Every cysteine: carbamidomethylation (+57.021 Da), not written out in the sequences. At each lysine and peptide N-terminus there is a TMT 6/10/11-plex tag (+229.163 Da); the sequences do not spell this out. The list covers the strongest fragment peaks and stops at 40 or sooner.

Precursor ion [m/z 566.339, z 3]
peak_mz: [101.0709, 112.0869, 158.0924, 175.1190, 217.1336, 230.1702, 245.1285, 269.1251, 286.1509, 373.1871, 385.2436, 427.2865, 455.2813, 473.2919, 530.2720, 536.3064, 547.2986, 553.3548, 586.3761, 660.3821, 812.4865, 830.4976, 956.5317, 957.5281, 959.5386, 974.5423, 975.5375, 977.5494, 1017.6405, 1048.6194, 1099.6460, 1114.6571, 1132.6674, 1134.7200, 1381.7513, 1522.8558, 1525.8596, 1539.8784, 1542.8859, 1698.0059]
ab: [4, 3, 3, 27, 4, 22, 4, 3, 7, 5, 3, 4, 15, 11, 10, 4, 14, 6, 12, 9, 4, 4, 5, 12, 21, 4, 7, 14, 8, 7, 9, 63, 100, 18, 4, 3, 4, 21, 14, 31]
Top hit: AKFENLCK
How sure: 90%
Formula: C68[13C]12H132N15[15N]3O19S | Theoretical neutral mass: 1695.9950 Da | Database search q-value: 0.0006 | Order not shown by the fragments: A1-N5, C7-K8
Fragment assignments: 230.17 [whole tag]; 536.31 [y2]; 1048.62 [b5]

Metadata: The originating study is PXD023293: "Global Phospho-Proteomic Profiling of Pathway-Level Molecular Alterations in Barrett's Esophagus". The sample originates from Homo sapiens. Sample conditions: material: esophageal biopsy; multiplexed: Barrett's esophagus, paired adjacent normal and non-Barrett's control biopsies. Digest: trypsin. Instrument: Q Exactive HF-X. Note that fragments of known charge are reported as if singly charged.